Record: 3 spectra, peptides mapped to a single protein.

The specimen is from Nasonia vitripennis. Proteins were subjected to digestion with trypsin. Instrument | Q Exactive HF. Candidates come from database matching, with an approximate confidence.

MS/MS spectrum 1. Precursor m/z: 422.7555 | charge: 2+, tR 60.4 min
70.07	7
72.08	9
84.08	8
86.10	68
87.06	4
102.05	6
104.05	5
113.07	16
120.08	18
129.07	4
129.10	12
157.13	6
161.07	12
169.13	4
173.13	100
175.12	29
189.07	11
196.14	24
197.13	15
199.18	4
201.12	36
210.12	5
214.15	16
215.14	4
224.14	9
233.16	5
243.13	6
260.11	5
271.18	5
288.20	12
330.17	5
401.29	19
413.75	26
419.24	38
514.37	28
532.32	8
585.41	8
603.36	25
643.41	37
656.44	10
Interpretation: GMAAILLR - 0.99
Assignments: 175.12 (y1), 288.20 (y2), 401.29 (y3), 514.37 (y4), 585.41 (y5), 656.44 (y6), 189.07 (b2), 260.11 (b3), 271.18 (y2-NH3), 161.07 (a2), 413.75 (precursor-H2O^2+), 86.10 (immonium L/I), 104.05 (immonium M)

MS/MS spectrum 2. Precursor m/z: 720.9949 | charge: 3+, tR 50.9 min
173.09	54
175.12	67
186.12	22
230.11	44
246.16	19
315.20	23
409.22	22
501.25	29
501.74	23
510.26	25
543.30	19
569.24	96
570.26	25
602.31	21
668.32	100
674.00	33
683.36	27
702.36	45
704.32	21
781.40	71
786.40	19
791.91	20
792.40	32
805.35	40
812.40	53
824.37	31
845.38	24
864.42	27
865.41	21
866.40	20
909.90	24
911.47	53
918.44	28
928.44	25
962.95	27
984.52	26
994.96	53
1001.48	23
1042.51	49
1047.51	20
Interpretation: TAGLEDKASAC(cam)EM(ox)LVC(cam)YAR - 0.99
Assignments: 175.12 (y1), 246.16 (y2), 409.22 (y3), 569.24 (y4), 668.32 (y5), 781.40 (y6), 928.44 (y7), 845.38 (y14^2+), 909.90 (y15^2+), 994.96 (y17^2+), 173.09 (b2), 230.11 (b3), 786.40 (b8), 962.95 (y17-CH4SO^2+)

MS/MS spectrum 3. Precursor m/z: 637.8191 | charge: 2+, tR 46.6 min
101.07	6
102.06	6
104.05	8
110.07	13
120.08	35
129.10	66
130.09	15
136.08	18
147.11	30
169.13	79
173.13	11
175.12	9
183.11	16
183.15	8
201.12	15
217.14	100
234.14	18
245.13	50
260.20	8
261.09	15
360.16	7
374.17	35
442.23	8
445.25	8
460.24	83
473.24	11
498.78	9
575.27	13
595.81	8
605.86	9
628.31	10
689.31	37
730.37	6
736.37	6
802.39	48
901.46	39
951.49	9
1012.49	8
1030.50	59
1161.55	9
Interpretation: LMEVINDPESK - 0.99
Assignments: 147.11 (y1), 234.14 (y2), 460.24 (y4), 575.27 (y5), 689.31 (y6), 802.39 (y7), 901.46 (y8), 1030.50 (y9), 1161.55 (y10), 245.13 (b2), 374.17 (b3), 473.24 (b4), 129.10 (y1-H2O), 130.09 (y1-NH3), 442.23 (y4-H2O), 1012.49 (y9-H2O), 217.14 (a2), 445.25 (a4), 261.09 (ME internal), 360.16 (MEV internal), 102.06 (immonium E), 104.05 (immonium M)

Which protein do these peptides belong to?
TOG domain-containing protein (100114314, A0A7M7G908).

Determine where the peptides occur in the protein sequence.
GMAAILLR (57-64), TAGLEDKASACEMLVCYAR (668-686), LMEVINDPESK (947-957).

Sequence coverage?
Coverage = 38/1096 residues = 3%.